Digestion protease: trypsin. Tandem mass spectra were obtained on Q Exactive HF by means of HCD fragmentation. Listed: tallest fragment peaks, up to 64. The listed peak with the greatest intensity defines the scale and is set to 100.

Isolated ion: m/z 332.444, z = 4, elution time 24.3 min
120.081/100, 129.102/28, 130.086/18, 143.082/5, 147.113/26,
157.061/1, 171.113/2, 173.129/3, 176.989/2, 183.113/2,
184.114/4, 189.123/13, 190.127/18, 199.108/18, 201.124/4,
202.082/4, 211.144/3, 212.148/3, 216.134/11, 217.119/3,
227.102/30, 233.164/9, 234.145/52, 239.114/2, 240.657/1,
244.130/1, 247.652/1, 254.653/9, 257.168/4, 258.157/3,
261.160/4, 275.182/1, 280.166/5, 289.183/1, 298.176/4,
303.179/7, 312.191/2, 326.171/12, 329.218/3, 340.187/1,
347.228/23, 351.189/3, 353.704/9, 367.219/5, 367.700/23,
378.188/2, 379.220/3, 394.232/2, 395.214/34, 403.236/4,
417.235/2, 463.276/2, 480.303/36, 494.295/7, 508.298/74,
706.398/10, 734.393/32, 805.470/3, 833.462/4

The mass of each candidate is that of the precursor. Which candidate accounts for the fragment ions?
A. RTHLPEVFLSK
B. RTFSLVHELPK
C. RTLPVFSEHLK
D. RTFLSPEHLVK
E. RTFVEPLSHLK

Chosen: A (RTHLPEVFLSK). b and y ion matches: 14 for A, 3 for B, 2 for C, 3 for D and 2 for E.

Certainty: confident
Fragment matches: 120.081 = imm(F); 129.102 = y(1)-H2O; 130.086 = y(1)-NH3; 147.113 = y(1); 173.129 = int LS-CO; 183.113 = int LS-H2O; 199.108 = int PE-CO; 201.124 = int LS; 211.144 = int LP; 216.134 = y(2)-H2O; 217.119 = y(2)-NH3; 227.102 = int PE; 233.164 = int FL-CO; 234.145 = y(2); 239.114 = int TH; 247.652 = y(4)(2+); 254.653 = b(4)(2+); 258.157 = b(2); 261.160 = int FL; 303.179 = b(5)(2+); 326.171 = int PEV; 329.218 = y(3)-H2O; 340.187 = int LPE; 347.228 = y(3); 367.219 = a(3); 367.700 = b(6)(2+); 378.188 = b(3)-NH3; 395.214 = b(3); 417.235 = b(7)(2+); 480.303 = a(4); 494.295 = y(4); 508.298 = b(4); 706.398 = a(6); 734.393 = b(6); 805.470 = a(7); 833.462 = b(7)